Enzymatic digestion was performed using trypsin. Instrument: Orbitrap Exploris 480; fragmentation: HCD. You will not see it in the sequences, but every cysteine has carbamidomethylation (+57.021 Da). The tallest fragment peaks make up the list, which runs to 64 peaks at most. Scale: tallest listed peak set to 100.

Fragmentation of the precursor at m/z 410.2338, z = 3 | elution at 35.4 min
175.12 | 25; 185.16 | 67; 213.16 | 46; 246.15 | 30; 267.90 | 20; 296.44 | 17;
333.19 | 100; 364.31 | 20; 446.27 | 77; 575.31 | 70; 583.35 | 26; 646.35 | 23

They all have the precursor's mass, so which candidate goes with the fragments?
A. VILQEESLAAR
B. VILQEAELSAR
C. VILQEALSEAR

It is B, VILQEAELSAR. b and y ions matched in the spectrum: 5 for A, 8 for B and 6 for C.

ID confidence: confident, 99%
Peaks accounted for:
  175.12 y1+
  185.16 a2+
  213.16 b2+
  246.15 y2+
  333.19 y3+
  446.27 y4+
  575.31 y5+
  583.35 b5+
  646.35 y6+